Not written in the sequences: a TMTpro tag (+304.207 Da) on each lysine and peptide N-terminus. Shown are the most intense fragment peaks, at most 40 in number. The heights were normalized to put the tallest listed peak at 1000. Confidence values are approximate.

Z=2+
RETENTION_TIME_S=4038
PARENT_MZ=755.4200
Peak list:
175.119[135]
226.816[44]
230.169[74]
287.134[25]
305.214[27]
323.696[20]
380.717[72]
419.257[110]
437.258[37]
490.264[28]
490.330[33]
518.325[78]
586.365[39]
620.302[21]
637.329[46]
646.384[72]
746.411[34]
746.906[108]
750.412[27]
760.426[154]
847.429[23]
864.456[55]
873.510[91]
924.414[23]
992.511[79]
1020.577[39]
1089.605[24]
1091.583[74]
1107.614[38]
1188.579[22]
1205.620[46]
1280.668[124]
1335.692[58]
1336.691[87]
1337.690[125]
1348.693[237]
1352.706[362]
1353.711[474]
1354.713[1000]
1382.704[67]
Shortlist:
  NVQNIFSVER	secure, 99%
Modifications: only the fixed ones
Molecular formula: C60[13C]7H109N17[15N]2O20
Calculated mass: 1508.8272 Da
Explained intensity: 31%
Bond coverage: 8 of 9
Precursor neutral mass: 1508.825 Da
Residues whose order the peaks leave open: V8-E9
Ions assigned:
175.119 → y1
490.264 → y4
637.329 → y5
750.412 → y6
864.456 → y7
992.511 → y8
1091.583 → y9
419.257 → b1
518.325 → b2
646.384 → b3
760.426 → b4
873.510 → b5
1020.577 → b6
1107.614 → b7
287.134 → y2-17
620.302 → y5-17
847.429 → y7-17
1089.605 → b7-18
490.330 → a2
746.411 → prec-18(2+)
746.906 → prec-17(2+)
305.214 → tag ion

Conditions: Digestion: trypsin. Instrument | Orbitrap Fusion Lumos.